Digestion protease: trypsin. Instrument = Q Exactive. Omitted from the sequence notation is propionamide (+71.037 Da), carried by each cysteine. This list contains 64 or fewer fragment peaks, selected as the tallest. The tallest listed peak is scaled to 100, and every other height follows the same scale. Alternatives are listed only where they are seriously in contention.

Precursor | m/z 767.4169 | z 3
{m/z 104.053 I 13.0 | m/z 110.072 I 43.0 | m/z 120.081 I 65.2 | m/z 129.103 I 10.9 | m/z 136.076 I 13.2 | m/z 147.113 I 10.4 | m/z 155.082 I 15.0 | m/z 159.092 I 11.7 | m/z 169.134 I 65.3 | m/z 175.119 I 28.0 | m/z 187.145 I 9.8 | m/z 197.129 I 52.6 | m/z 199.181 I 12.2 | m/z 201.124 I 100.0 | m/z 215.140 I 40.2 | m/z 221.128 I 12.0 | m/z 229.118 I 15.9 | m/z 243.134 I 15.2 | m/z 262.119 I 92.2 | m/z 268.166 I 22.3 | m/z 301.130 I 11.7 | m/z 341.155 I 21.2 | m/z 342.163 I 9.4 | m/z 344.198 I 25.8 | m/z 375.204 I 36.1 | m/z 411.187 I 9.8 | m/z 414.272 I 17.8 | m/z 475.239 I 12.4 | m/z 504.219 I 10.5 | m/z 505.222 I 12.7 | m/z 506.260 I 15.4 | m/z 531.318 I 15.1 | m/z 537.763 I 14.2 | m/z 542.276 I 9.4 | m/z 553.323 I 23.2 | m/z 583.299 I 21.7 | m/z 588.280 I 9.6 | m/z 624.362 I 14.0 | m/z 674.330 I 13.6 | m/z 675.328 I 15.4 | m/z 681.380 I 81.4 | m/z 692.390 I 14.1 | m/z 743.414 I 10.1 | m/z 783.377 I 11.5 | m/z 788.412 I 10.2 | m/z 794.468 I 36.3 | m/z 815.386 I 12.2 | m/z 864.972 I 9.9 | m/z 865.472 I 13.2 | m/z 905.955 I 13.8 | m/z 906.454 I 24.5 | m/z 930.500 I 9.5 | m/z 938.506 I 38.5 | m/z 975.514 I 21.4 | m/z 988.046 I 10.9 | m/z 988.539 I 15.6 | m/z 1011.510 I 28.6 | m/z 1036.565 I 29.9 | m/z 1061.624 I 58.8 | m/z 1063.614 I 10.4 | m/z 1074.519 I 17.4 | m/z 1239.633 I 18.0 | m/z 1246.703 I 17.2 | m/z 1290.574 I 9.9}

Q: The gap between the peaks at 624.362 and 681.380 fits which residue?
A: A residue mass of 57.021, that of glycine (G), matches the observed gap of 57.018.

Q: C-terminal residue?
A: Arginine (R).

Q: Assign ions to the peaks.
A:
ion	m/z
imm(M)	104.053
imm(H)	110.072
imm(F)	120.081
int(PG)	155.082
int(PV-CO)	169.134
y(1)	175.119
int(IT-CO)	187.145
int(PV)	197.129
a(2)	201.124
int(IT)	215.140
b(2)	229.118
int(PGL)	268.166
int(PVF)	344.198
int(PVFM)	475.239
y(11)(2+)	531.318
y(5)	553.323
y(6)	624.362
y(7)	681.380
y(14)(2+)	692.390
y(8)	794.468
y(17)(2+)	864.972
b(17)-H2O(2+)	865.472
b(19)(2+)	938.506
y(19)(2+)	988.046
y(19)(2+) isotope	988.539
y(20)(2+)	1036.565
y(11)	1061.624
b(11)	1239.633
y(13)	1246.703

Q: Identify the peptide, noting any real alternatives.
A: DIPVFMITHGQPGLLGAGAHLR
Estimated probability: 0.99

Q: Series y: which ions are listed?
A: y1, y5, y6, y7, y8, y11, y13, y14, y17, y19 and y20.

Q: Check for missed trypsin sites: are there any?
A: No, none.

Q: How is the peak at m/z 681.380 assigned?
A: That's y(7) at m/z 681.380, in other words the last 7 residues (GAGAHLR), charge 1+.